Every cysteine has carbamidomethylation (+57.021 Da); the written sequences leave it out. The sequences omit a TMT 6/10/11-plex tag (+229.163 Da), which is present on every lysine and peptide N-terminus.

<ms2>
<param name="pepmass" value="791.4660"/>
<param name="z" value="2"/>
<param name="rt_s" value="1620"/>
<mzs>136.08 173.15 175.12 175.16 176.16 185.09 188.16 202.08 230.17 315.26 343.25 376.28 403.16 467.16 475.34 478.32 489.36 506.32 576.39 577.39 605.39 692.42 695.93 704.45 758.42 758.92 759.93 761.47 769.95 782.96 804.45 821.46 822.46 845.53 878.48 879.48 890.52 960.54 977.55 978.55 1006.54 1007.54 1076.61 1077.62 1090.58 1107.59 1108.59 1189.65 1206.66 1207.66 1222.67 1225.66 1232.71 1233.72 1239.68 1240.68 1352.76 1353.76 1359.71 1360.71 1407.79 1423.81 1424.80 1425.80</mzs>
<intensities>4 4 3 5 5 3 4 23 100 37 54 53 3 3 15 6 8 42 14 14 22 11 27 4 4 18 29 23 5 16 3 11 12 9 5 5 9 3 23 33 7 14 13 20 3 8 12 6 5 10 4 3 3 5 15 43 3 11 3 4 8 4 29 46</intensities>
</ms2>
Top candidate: IYVSEGQTVK - 0.99
Modifications: only the fixed ones | Matched intensity: 56% | Order not shown by the fragments: none
Fragment assignments: [(376.28, "y1"), (475.34, "y2"), (576.39, "y3"), (704.45, "y4"), (761.47, "y5"), (890.52, "y6"), (977.55, "y7"), (1076.61, "y8"), (1239.68, "y9"), (343.25, "b1"), (506.32, "b2"), (605.39, "b3"), (692.42, "b4"), (821.46, "b5"), (878.48, "b6"), (1006.54, "b7"), (1107.59, "b8"), (1206.66, "b9"), (315.26, "a1"), (478.32, "a2"), (577.39, "a3"), (978.55, "a7"), (136.08, "immonium Y"), (230.17, "whole tag")]

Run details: The sample analysed here came from Chryseobacterium sp. P567. Sample conditions: strain: WX1; material: cells; time: 24 h; medium: doxycycline degradation medium. Protein cleavage by trypsin. Instrument: Orbitrap Exploris 480, HCD.